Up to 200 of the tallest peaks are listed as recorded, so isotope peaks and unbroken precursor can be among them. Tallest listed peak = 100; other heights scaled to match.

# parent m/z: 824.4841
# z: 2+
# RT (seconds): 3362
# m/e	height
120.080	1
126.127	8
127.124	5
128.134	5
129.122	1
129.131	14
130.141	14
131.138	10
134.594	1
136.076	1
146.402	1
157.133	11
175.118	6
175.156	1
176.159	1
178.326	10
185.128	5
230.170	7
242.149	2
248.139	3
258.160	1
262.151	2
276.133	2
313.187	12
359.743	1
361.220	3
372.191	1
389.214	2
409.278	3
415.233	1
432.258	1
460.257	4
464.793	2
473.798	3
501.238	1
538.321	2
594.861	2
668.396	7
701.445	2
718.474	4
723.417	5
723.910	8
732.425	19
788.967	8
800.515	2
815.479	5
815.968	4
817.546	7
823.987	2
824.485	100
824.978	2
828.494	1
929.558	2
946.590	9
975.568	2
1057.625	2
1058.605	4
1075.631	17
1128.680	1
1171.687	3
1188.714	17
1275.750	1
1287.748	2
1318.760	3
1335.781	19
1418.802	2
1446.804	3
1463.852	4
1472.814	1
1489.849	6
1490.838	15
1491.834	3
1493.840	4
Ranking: {"ALQFLEEVK[TMT6plex]VSR": 0.99}
Modifications: a TMT 6/10/11-plex tag on K9 | Precursor error: -1.3 ppm | Explained intensity: 84% | Bond coverage: 11 of 11 | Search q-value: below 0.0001 | Taxon: Homo sapiens | Measured neutral mass: 1646.954 Da | Stretches of unproven order: none
Peaks accounted for:
m/z 824.485: parent^2+
m/z 732.425: y10^2+
m/z 1335.781: y9
m/z 1075.631: y7
m/z 1188.714: y8
m/z 129.131: tag reporter
m/z 130.141: tag reporter
m/z 313.187: b3
m/z 157.133: a2
m/z 131.138: tag reporter
m/z 946.590: y6
m/z 126.127: tag reporter
m/z 723.910: y10-NH3^2+
m/z 788.967: y11^2+
m/z 230.170: whole tag
m/z 668.396: y9^2+
m/z 817.546: y5
m/z 175.118: y1
m/z 127.124: tag reporter
m/z 185.128: b2
m/z 128.134: tag reporter
m/z 723.417: y10-H2O^2+
m/z 815.479: parent-H2O^2+
m/z 1463.852: y10
m/z 1058.605: y7-NH3
m/z 460.257: b4
m/z 815.968: parent-NH3^2+
m/z 718.474: y4
m/z 1318.760: y9-NH3
m/z 1446.804: y10-NH3
m/z 473.798: y6^2+
m/z 248.139: internal-QF-CO
m/z 1171.687: y8-NH3
m/z 361.220: y3
m/z 701.445: y4-NH3
m/z 538.321: y7^2+
m/z 242.149: internal-LQ
m/z 929.558: y6-NH3
m/z 464.793: y6-H2O^2+
m/z 262.151: y2
m/z 276.133: internal-QF
m/z 1057.625: y7-H2O
m/z 594.861: y8^2+
m/z 800.515: y5-NH3
m/z 1287.748: b9
m/z 432.258: a4
m/z 120.080: imm F

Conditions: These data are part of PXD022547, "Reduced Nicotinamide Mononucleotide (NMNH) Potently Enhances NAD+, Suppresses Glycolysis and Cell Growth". The sample is from Homo sapiens. Sample details: material: cultured cells. Digestion: trypsin. The fragmentation method was HCD, and the measurements were made on Orbitrap Fusion Lumos.